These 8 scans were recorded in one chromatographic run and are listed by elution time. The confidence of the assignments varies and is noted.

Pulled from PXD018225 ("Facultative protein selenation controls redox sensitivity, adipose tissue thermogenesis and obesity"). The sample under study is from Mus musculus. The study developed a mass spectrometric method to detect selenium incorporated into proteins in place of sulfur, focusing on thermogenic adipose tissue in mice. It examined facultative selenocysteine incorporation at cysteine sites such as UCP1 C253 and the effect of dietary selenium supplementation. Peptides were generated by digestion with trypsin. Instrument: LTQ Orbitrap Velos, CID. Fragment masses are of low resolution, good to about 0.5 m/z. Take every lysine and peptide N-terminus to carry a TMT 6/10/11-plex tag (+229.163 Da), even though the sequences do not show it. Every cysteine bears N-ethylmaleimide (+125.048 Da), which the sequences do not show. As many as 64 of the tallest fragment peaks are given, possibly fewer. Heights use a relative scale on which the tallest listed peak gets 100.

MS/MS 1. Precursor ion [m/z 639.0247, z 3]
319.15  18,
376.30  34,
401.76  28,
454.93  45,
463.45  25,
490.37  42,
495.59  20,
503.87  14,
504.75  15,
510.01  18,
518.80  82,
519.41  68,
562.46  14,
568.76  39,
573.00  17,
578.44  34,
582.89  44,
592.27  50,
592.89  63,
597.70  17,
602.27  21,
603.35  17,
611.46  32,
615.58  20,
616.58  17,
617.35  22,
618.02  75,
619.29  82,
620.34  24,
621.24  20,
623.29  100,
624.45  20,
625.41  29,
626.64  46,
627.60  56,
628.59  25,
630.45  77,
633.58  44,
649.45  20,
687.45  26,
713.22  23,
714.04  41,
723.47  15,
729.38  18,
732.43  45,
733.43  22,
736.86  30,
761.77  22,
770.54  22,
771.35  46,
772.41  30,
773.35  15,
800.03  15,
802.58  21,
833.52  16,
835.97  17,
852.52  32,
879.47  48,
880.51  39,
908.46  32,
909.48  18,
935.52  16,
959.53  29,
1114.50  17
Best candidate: SCLLHQFIENK
Reliability: 0.99
Elemental formula: C81[13C]8H141N19[15N]2O23S; Calculated mass: 1914.0439 Da; Precursor error: +4.4 ppm; Bond coverage: 8 of 10; Source protein: Ras-related protein Rab-4B (Rab4b, Q91ZR1)
What each peak is:
319.15  18 ?,
376.30  34 y1,
401.76  28 ?,
454.93  45 b5++,
463.45  25 ?,
490.37  42 y2,
495.59  20 ?,
503.87  14 ?,
504.75  15 y6++,
510.01  18 ?,
518.80  82 b6++,
519.41  68 ?,
562.46  14 ?,
568.76  39 ?,
573.00  17 y7++,
578.44  34 ?,
582.89  44 ?,
592.27  50 b7++,
592.89  63 ?,
597.70  17 ?,
602.27  21 y3-NH3,
603.35  17 ?,
611.46  32 ?,
615.58  20 ?,
616.58  17 ?,
617.35  22 ?,
618.02  75 ?,
619.29  82 y3,
620.34  24 y3 iso1,
621.24  20 ?,
623.29  100 ?,
624.45  20 ?,
625.41  29 ?,
626.64  46 ?,
627.60  56 ?,
628.59  25 ?,
630.45  77 ?,
633.58  44 ?,
649.45  20 ?,
687.45  26 ?,
713.22  23 b9++,
714.04  41 ?,
723.47  15 ?,
729.38  18 ?,
732.43  45 y4,
733.43  22 y4 iso1,
736.86  30 ?,
761.77  22 ?,
770.54  22 b10++,
771.35  46 b4,
772.41  30 b4 iso1,
773.35  15 ?,
800.03  15 y10++,
802.58  21 ?,
833.52  16 ?,
835.97  17 ?,
852.52  32 ?,
879.47  48 y5,
880.51  39 ?,
908.46  32 b5,
909.48  18 b5 iso1,
935.52  16 ?,
959.53  29 ?,
1114.50  17 ?

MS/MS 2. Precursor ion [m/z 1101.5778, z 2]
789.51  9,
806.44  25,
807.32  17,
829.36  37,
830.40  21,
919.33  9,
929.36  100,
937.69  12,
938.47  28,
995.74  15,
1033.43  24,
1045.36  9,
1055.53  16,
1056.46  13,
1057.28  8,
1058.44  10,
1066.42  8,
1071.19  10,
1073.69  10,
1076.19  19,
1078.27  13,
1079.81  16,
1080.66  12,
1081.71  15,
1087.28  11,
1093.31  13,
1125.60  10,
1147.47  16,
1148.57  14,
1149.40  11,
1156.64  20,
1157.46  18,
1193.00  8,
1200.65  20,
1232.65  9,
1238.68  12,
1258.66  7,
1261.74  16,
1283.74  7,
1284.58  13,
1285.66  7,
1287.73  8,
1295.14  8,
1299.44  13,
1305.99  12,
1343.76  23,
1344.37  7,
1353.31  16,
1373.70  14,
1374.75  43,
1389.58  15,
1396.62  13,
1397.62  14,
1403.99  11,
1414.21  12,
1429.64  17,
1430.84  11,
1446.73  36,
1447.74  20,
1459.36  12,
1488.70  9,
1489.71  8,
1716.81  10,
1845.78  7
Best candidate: QENLDLICIPTSFQAR
Reliability: 0.90
Elemental formula: C94[13C]4H157N24[15N]O30S; Calculated mass: 2201.1353 Da; Precursor error: +2.6 ppm; Bond coverage: 5 of 15; Source protein: Ribose-5-phosphate isomerase (Rpia, P47968)
What each peak is:
789.51  9 ?,
806.44  25 y7,
807.32  17 ?,
829.36  37 b5,
830.40  21 b5 iso1,
919.33  9 y8,
929.36  100 ?,
937.69  12 ?,
938.47  28 ?,
995.74  15 ?,
1033.43  24 ?,
1045.36  9 ?,
1055.53  16 b7,
1056.46  13 b7 iso1,
1057.28  8 ?,
1058.44  10 ?,
1066.42  8 ?,
1071.19  10 ?,
1073.69  10 ?,
1076.19  19 ?,
1078.27  13 ?,
1079.81  16 ?,
1080.66  12 ?,
1081.71  15 ?,
1087.28  11 ?,
1093.31  13 ?,
1125.60  10 ?,
1147.47  16 y9,
1148.57  14 y9 iso1,
1149.40  11 ?,
1156.64  20 ?,
1157.46  18 ?,
1193.00  8 ?,
1200.65  20 ?,
1232.65  9 ?,
1238.68  12 ?,
1258.66  7 ?,
1261.74  16 ?,
1283.74  7 b8,
1284.58  13 ?,
1285.66  7 ?,
1287.73  8 ?,
1295.14  8 ?,
1299.44  13 ?,
1305.99  12 ?,
1343.76  23 ?,
1344.37  7 ?,
1353.31  16 ?,
1373.70  14 y11,
1374.75  43 ?,
1389.58  15 ?,
1396.62  13 b9,
1397.62  14 b9 iso1,
1403.99  11 ?,
1414.21  12 ?,
1429.64  17 ?,
1430.84  11 ?,
1446.73  36 ?,
1447.74  20 ?,
1459.36  12 ?,
1488.70  9 y12,
1489.71  8 y12 iso1,
1716.81  10 ?,
1845.78  7 ?

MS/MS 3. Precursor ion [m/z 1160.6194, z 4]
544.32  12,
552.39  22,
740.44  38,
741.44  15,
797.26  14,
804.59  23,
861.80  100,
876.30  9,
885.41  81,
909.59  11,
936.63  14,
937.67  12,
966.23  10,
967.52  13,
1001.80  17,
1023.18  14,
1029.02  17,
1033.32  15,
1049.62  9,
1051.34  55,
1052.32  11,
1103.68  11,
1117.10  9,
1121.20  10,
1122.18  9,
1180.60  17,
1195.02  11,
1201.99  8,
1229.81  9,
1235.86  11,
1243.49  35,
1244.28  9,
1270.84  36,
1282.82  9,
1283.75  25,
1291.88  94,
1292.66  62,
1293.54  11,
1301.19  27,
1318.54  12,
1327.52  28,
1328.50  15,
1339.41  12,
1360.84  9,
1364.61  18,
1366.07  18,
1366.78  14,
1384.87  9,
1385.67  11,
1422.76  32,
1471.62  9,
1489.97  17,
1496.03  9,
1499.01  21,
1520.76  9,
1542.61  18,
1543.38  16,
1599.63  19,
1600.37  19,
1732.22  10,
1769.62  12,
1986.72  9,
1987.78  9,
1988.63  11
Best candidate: NSLPVPVLETYNSCDAPPPLNNLSPYRDDGKEALK
Reliability: 0.90
Elemental formula: C198[13C]12H331N48[15N]3O64S; Calculated mass: 4638.4248 Da; Precursor error: +5.1 ppm; Bond coverage: 16 of 34; Source protein: Actin-binding protein WASF2 (Wasf2, Q8BH43)
What each peak is:
544.32  12 b3,
552.39  22 y6++,
740.44  38 b5,
741.44  15 b5 iso1,
797.26  14 ?,
804.59  23 ?,
861.80  100 y19+++,
876.30  9 ?,
885.41  81 y20+++,
909.59  11 ?,
936.63  14 b7,
937.67  12 ?,
966.23  10 ?,
967.52  13 ?,
1001.80  17 ?,
1023.18  14 ?,
1029.02  17 ?,
1033.32  15 ?,
1049.62  9 b8,
1051.34  55 ?,
1052.32  11 ?,
1103.68  11 y6,
1117.10  9 ?,
1121.20  10 y25+++,
1122.18  9 ?,
1180.60  17 ?,
1195.02  11 y17++,
1201.99  8 ?,
1229.81  9 ?,
1235.86  11 ?,
1243.49  35 y18++,
1244.28  9 ?,
1270.84  36 ?,
1282.82  9 y19-H2O++,
1283.75  25 ?,
1291.88  94 y19++,
1292.66  62 ?,
1293.54  11 ?,
1301.19  27 ?,
1318.54  12 ?,
1327.52  28 y20++,
1328.50  15 ?,
1339.41  12 ?,
1360.84  9 b32+++,
1364.61  18 ?,
1366.07  18 ?,
1366.78  14 ?,
1384.87  9 y21++,
1385.67  11 ?,
1422.76  32 ?,
1471.62  9 ?,
1489.97  17 y9,
1496.03  9 ?,
1499.01  21 y22++,
1520.76  9 ?,
1542.61  18 y23++,
1543.38  16 ?,
1599.63  19 y24++,
1600.37  19 ?,
1732.22  10 ?,
1769.62  12 ?,
1986.72  9 ?,
1987.78  9 ?,
1988.63  11 ?

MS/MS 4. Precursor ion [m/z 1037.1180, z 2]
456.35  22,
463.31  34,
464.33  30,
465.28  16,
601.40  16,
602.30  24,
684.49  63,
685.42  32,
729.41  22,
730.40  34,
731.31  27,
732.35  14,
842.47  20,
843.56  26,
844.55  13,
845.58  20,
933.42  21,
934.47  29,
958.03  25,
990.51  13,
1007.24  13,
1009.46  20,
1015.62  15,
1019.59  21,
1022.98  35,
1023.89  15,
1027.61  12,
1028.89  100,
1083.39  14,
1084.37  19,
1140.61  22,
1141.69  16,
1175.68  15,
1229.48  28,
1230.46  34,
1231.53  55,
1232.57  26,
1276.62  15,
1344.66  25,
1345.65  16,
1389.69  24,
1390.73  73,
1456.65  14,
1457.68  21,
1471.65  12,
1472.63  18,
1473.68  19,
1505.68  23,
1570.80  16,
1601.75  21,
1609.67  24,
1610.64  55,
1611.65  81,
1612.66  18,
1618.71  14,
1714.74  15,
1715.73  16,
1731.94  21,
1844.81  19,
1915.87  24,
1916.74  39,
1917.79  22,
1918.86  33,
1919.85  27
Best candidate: LLLDNTQIMNALQK
Reliability: 0.55
What each peak is:
456.35  22 b2,
463.31  34 ?,
464.33  30 ?,
465.28  16 ?,
601.40  16 ?,
602.30  24 ?,
684.49  63 b4,
685.42  32 b4 iso1,
729.41  22 ?,
730.40  34 ?,
731.31  27 ?,
732.35  14 ?,
842.47  20 ?,
843.56  26 ?,
844.55  13 ?,
845.58  20 ?,
933.42  21 y6,
934.47  29 ?,
958.03  25 ?,
990.51  13 ?,
1007.24  13 ?,
1009.46  20 b7-H2O,
1015.62  15 ?,
1019.59  21 ?,
1022.98  35 ?,
1023.89  15 ?,
1027.61  12 b7,
1028.89  100 ?,
1083.39  14 ?,
1084.37  19 ?,
1140.61  22 b8,
1141.69  16 b8 iso1,
1175.68  15 ?,
1229.48  28 ?,
1230.46  34 ?,
1231.53  55 ?,
1232.57  26 ?,
1276.62  15 ?,
1344.66  25 ?,
1345.65  16 ?,
1389.69  24 y10,
1390.73  73 ?,
1456.65  14 b11,
1457.68  21 ?,
1471.65  12 ?,
1472.63  18 ?,
1473.68  19 ?,
1505.68  23 ?,
1570.80  16 ?,
1601.75  21 ?,
1609.67  24 ?,
1610.64  55 ?,
1611.65  81 ?,
1612.66  18 ?,
1618.71  14 ?,
1714.74  15 ?,
1715.73  16 ?,
1731.94  21 ?,
1844.81  19 ?,
1915.87  24 ?,
1916.74  39 ?,
1917.79  22 ?,
1918.86  33 ?,
1919.85  27 ?

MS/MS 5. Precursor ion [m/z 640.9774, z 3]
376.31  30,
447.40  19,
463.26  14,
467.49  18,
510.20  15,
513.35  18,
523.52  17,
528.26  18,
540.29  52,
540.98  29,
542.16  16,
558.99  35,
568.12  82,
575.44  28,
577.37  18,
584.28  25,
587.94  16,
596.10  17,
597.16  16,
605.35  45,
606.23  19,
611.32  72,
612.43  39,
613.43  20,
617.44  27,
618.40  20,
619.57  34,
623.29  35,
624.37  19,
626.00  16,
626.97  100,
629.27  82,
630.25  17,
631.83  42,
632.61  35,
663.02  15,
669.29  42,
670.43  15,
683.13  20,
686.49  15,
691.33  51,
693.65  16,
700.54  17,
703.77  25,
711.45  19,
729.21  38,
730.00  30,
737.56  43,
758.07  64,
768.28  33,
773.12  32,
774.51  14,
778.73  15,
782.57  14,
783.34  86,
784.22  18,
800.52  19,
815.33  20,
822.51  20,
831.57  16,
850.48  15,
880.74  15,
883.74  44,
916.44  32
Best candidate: FNFNGDTQVEMSFR
Reliability: 0.90
Elemental formula: C82[13C]4H126N21[15N]O26S; Calculated mass: 1919.9039 Da; Precursor error: +3.4 ppm; Bond coverage: 6 of 13; Source protein: Sorbin and SH3 domain-containing protein 1 (Sorbs1, Q62417)
What each peak is:
376.31  30 ?,
447.40  19 ?,
463.26  14 a2,
467.49  18 ?,
510.20  15 ?,
513.35  18 b7++,
523.52  17 ?,
528.26  18 ?,
540.29  52 y4,
540.98  29 ?,
542.16  16 ?,
558.99  35 ?,
568.12  82 ?,
575.44  28 ?,
577.37  18 b8++,
584.28  25 ?,
587.94  16 ?,
596.10  17 ?,
597.16  16 ?,
605.35  45 ?,
606.23  19 ?,
611.32  72 ?,
612.43  39 ?,
613.43  20 ?,
617.44  27 ?,
618.40  20 ?,
619.57  34 ?,
623.29  35 ?,
624.37  19 ?,
626.00  16 ?,
626.97  100 b9++,
629.27  82 ?,
630.25  17 ?,
631.83  42 ?,
632.61  35 ?,
663.02  15 ?,
669.29  42 y5,
670.43  15 y5 iso1,
683.13  20 ?,
686.49  15 ?,
691.33  51 b10++,
693.65  16 ?,
700.54  17 ?,
703.77  25 ?,
711.45  19 ?,
729.21  38 ?,
730.00  30 ?,
737.56  43 ?,
758.07  64 ?,
768.28  33 y6,
773.12  32 y13++,
774.51  14 ?,
778.73  15 ?,
782.57  14 ?,
783.34  86 ?,
784.22  18 ?,
800.52  19 b12++,
815.33  20 ?,
822.51  20 ?,
831.57  16 ?,
850.48  15 ?,
880.74  15 ?,
883.74  44 ?,
916.44  32 ?

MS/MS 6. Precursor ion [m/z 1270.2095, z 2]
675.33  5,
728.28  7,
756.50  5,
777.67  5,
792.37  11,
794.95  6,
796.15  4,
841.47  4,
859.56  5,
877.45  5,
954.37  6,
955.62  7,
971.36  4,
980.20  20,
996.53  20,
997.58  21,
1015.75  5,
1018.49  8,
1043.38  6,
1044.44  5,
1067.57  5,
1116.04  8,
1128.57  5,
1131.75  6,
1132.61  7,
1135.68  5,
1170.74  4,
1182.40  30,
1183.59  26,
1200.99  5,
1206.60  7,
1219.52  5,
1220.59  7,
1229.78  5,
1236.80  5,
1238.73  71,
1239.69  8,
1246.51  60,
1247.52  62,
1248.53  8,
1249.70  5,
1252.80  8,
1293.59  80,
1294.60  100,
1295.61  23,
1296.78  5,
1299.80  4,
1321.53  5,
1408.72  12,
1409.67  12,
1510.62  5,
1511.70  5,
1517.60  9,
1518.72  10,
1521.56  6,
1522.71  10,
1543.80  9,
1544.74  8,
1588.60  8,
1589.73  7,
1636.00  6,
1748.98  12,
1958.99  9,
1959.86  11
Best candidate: NM[+15.9949]VSDLLIDPSLPPQVISSLR
Reliability: 0.90
Elemental formula: C109[13C]4H192N27[15N]O35S; Calculated mass: 2538.3930 Da; Precursor error: +4.5 ppm; Bond coverage: 5 of 20; Source protein: cGMP-inhibited 3',5'-cyclic phosphodiesterase 3B (Pde3b, Q61409)
What each peak is:
675.33  5 ?,
728.28  7 ?,
756.50  5 ?,
777.67  5 ?,
792.37  11 b5,
794.95  6 ?,
796.15  4 ?,
841.47  4 ?,
859.56  5 ?,
877.45  5 a6,
954.37  6 ?,
955.62  7 ?,
971.36  4 ?,
980.20  20 ?,
996.53  20 y9,
997.58  21 ?,
1015.75  5 ?,
1018.49  8 b7,
1043.38  6 ?,
1044.44  5 ?,
1067.57  5 ?,
1116.04  8 ?,
1128.57  5 ?,
1131.75  6 ?,
1132.61  7 ?,
1135.68  5 ?,
1170.74  4 ?,
1182.40  30 ?,
1183.59  26 ?,
1200.99  5 ?,
1206.60  7 ?,
1219.52  5 ?,
1220.59  7 ?,
1229.78  5 ?,
1236.80  5 ?,
1238.73  71 ?,
1239.69  8 ?,
1246.51  60 b9,
1247.52  62 ?,
1248.53  8 ?,
1249.70  5 ?,
1252.80  8 ?,
1293.59  80 y12,
1294.60  100 ?,
1295.61  23 ?,
1296.78  5 ?,
1299.80  4 ?,
1321.53  5 ?,
1408.72  12 y13,
1409.67  12 y13 iso1,
1510.62  5 ?,
1511.70  5 ?,
1517.60  9 ?,
1518.72  10 ?,
1521.56  6 ?,
1522.71  10 ?,
1543.80  9 b12,
1544.74  8 b12 iso1,
1588.60  8 ?,
1589.73  7 ?,
1636.00  6 ?,
1748.98  12 ?,
1958.99  9 ?,
1959.86  11 ?

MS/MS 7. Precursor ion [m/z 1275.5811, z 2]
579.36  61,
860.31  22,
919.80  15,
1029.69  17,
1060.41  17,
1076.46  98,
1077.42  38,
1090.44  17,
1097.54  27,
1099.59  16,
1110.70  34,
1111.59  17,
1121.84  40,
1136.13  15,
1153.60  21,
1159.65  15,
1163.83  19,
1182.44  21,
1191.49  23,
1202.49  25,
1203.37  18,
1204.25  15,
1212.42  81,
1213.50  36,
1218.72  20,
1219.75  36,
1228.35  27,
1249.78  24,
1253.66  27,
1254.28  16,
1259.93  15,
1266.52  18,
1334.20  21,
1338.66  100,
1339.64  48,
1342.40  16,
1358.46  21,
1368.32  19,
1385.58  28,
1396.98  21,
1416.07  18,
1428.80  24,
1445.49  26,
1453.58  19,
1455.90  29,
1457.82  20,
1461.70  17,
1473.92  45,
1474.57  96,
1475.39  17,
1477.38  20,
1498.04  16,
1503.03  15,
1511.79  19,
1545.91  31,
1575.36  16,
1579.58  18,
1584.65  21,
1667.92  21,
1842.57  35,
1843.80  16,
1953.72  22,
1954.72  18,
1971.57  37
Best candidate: YADESGNMDFDNFISCLVR
Reliability: 0.90
Elemental formula: C108[13C]4H165N26[15N]O37S2; Calculated mass: 2549.1406 Da; Precursor error: +2.8 ppm; Bond coverage: 7 of 18; Source protein: Calpain small subunit 1 (Capns1, O88456)
What each peak is:
579.36  61 b3,
860.31  22 ?,
919.80  15 ?,
1029.69  17 ?,
1060.41  17 ?,
1076.46  98 y8,
1077.42  38 y8 iso1,
1090.44  17 ?,
1097.54  27 b8,
1099.59  16 ?,
1110.70  34 ?,
1111.59  17 ?,
1121.84  40 ?,
1136.13  15 ?,
1153.60  21 ?,
1159.65  15 ?,
1163.83  19 ?,
1182.44  21 ?,
1191.49  23 y9,
1202.49  25 ?,
1203.37  18 ?,
1204.25  15 ?,
1212.42  81 b9,
1213.50  36 b9 iso1,
1218.72  20 ?,
1219.75  36 ?,
1228.35  27 ?,
1249.78  24 ?,
1253.66  27 ?,
1254.28  16 ?,
1259.93  15 ?,
1266.52  18 prec-H2O++,
1334.20  21 ?,
1338.66  100 y10,
1339.64  48 y10 iso1,
1342.40  16 b10-NH3,
1358.46  21 ?,
1368.32  19 ?,
1385.58  28 ?,
1396.98  21 ?,
1416.07  18 ?,
1428.80  24 ?,
1445.49  26 ?,
1453.58  19 y11,
1455.90  29 ?,
1457.82  20 ?,
1461.70  17 ?,
1473.92  45 ?,
1474.57  96 b11,
1475.39  17 b11 iso1,
1477.38  20 ?,
1498.04  16 ?,
1503.03  15 ?,
1511.79  19 ?,
1545.91  31 ?,
1575.36  16 ?,
1579.58  18 ?,
1584.65  21 y12,
1667.92  21 ?,
1842.57  35 y15,
1843.80  16 ?,
1953.72  22 y16-H2O,
1954.72  18 y16-H2O iso1,
1971.57  37 y16

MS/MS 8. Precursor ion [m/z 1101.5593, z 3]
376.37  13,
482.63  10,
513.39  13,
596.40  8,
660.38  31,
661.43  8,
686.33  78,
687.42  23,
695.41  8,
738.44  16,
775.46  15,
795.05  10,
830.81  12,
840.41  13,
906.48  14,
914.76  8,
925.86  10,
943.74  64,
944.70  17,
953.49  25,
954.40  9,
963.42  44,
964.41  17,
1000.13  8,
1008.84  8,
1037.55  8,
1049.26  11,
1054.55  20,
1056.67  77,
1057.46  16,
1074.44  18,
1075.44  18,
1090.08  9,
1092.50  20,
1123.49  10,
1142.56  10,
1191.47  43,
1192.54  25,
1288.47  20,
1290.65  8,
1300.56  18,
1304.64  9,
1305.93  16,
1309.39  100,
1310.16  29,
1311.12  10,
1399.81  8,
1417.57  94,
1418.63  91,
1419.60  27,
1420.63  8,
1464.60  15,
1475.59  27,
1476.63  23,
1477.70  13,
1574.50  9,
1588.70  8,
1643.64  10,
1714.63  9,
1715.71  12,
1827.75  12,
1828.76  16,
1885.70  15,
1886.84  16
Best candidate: ICDPGLTSFEPEALGNLVEGMDFHK
Reliability: 0.99
Elemental formula: C142[13C]8H230N32[15N]2O45S2; Calculated mass: 3301.6405 Da; Precursor error: +4.7 ppm; Bond coverage: 18 of 24; Source protein: Calcium/calmodulin-dependent protein kinase type II subunit gamma (Camk2g, Q923T9)
What each peak is:
376.37  13 y1,
482.63  10 ?,
513.39  13 y2,
596.40  8 y8++,
660.38  31 y3,
661.43  8 y3 iso1,
686.33  78 b3,
687.42  23 b3 iso1,
695.41  8 ?,
738.44  16 y11++,
775.46  15 y4,
795.05  10 y12++,
830.81  12 y13++,
840.41  13 b5,
906.48  14 y5,
914.76  8 b14++,
925.86  10 ?,
943.74  64 y15++,
944.70  17 ?,
953.49  25 b6,
954.40  9 b6 iso1,
963.42  44 y6,
964.41  17 y6 iso1,
1000.13  8 b16++,
1008.84  8 ?,
1037.55  8 ?,
1049.26  11 ?,
1054.55  20 b7,
1056.67  77 b17++,
1057.46  16 ?,
1074.44  18 y7-H2O,
1075.44  18 ?,
1090.08  9 ?,
1092.50  20 y7,
1123.49  10 b8-H2O,
1142.56  10 ?,
1191.47  43 y8,
1192.54  25 y8 iso1,
1288.47  20 b9,
1290.65  8 ?,
1300.56  18 ?,
1304.64  9 y9,
1305.93  16 ?,
1309.39  100 y22++,
1310.16  29 ?,
1311.12  10 ?,
1399.81  8 b10-H2O,
1417.57  94 b10,
1418.63  91 ?,
1419.60  27 ?,
1420.63  8 ?,
1464.60  15 b24++,
1475.59  27 y11,
1476.63  23 y11 iso1,
1477.70  13 ?,
1574.50  9 ?,
1588.70  8 y12,
1643.64  10 b12,
1714.63  9 b13,
1715.71  12 b13 iso1,
1827.75  12 b14,
1828.76  16 b14 iso1,
1885.70  15 ?,
1886.84  16 ?